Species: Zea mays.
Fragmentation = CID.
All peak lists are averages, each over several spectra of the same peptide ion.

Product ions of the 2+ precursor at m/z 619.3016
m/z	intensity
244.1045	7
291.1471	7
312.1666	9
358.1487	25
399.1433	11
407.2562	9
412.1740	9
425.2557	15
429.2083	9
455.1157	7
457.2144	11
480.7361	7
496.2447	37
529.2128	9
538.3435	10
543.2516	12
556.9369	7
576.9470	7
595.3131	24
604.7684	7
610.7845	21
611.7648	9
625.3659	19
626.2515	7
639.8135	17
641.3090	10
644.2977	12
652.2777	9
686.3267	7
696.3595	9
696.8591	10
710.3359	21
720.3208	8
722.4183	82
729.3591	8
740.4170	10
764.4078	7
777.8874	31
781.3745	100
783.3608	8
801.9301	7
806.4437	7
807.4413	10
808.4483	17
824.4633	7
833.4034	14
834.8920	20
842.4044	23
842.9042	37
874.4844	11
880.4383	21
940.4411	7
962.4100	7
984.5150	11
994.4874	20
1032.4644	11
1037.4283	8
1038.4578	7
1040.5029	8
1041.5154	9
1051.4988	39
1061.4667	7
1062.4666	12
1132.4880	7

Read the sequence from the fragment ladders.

The 2+ precursor at m/z 619.3016 corresponds to a neutral mass of 1236.589 Da.

y series, read from the C-terminus, beginning at water plus a proton (19.018):
y ion 496.2447: +477.2269 = an unresolved gap
y ion 595.3131: +99.0684 = V
y ion 710.3359: +115.0228 = D
y ion 781.3745: +71.0386 = A
y ion 880.4383: +99.0638 = V
y ion 994.4874: +114.0491 = N
y ion 1051.4988: +57.0114 = G
Intact peptide (MH+) less the final y ion: 186.10 = W

b series, read from the N-terminus, beginning at a proton (1.007):
b2 244.1045: +243.0972 = a gap, perhaps D + Q, or E + N, or G + W
b3 358.1487: +114.0442 = N
b4 457.2144: +99.0657 = V

Reading, N- to C-terminus: WGNVADV[477.2269] (unresolved stretches are given as masses).

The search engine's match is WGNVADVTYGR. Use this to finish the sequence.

TYGR weighs 477.234, for the gap of 477.2269.
Whole peptide: calculated 1236.589 Da, measured 1236.589.

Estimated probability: 0.99
Identified fragments: 244.1045 b2 | 358.1487 b3 | 457.2144 b4 | 496.2447 y4 | 595.3131 y5 | 610.7845 precursor-NH3 2+ | 626.2515 b6-NH3 | 710.3359 y6 | 781.3745 y7 | 880.4383 y8 | 994.4874 y9 | 1051.4988 y10